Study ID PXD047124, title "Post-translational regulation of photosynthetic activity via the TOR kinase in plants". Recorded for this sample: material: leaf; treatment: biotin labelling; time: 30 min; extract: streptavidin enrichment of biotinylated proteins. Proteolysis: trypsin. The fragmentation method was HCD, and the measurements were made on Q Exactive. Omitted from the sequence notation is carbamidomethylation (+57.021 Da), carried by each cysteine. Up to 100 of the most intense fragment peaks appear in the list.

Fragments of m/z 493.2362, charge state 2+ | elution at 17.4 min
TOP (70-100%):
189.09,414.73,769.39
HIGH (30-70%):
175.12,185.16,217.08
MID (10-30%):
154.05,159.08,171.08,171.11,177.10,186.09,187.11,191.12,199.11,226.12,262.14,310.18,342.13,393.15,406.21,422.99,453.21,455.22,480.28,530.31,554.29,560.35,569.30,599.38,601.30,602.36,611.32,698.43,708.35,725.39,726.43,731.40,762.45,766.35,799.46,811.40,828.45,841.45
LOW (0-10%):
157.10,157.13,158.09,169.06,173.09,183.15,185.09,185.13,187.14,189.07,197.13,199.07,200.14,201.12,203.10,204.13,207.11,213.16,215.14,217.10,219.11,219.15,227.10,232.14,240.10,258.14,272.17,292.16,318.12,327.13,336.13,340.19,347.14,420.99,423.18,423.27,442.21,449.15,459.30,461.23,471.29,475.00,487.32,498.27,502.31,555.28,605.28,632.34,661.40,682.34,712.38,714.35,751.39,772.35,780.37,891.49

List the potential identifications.
SEGTMGLYK, probability 99%

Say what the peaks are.
310.18: y2, 423.27: y3, 480.28: y4, 611.32: y5, 712.38: y6, 769.39: y7, 217.08: b2, 292.16: y2-H2O, 751.39: y7-H2O, 199.07: b2-H2O, 189.09: a2, 347.14: internal-GTMG
Another precursor seems to contribute: ASPEDLVQK (2+), giving 159.08: b2, 487.32: y4, 602.36: y5, 731.40: y6, 828.45: y7